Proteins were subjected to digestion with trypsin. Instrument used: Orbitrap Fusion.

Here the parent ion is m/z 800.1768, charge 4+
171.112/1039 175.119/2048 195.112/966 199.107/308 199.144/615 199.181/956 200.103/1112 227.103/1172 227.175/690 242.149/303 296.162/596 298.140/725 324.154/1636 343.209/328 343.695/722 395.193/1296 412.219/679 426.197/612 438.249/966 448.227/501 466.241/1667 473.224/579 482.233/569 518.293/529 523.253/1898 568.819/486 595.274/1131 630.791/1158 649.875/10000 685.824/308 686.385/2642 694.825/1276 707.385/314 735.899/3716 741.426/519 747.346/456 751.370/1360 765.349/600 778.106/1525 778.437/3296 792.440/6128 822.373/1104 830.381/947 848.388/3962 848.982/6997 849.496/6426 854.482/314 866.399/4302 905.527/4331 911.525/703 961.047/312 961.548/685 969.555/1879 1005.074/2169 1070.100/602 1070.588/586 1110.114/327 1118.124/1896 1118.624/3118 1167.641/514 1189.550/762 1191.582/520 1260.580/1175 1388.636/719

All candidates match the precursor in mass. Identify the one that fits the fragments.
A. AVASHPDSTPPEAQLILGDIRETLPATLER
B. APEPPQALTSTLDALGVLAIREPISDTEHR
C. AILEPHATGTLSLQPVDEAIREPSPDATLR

Result: A, AVASHPDSTPPEAQLILGDIRETLPATLER. b and y ion matches: 27 for A, 3 for B and 1 for C.

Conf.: firm, 99%
Ion assignments:
649.875,y11(2+)
848.982,y15(2+)
792.440,y14(2+)
905.527,y16(2+)
866.399,b9
848.388,b9-18
735.899,y13(2+)
778.437,y21(3+) iso1
1118.624,y20(2+) iso1
686.385,y6
1005.074,y18(2+)
175.119,y1
523.253,PPEAQ internal
1118.124,y20(2+)
969.555,y17(2+)
466.241,b5
324.154,PPE internal
778.106,y21(3+)
751.370,b15(2+)
395.193,PPEA internal
694.825,b14(2+)
1260.580,b13
227.103,PE internal
630.791,b13(2+)
595.274,b12(2+)
200.103,AQ internal
171.112,b2
195.112,PP internal
438.249,a5
199.181,LI-28 internal
1189.550,b12
298.140,PEA internal
343.695,y6(2+)
1388.636,b14
227.175,LI internal
961.548,y17-17(2+) iso1
426.197,PEAQ internal
765.349,b8
296.162,TPP internal
473.224,b10-18(2+)
482.233,b10(2+)
518.293,y4
1167.641,y10-18
448.227,b5-18
747.346,b8-18
707.385,y12(2+)
961.047,y17-17(2+)
685.824,b14-18(2+)
199.107,TP internal
242.149,b3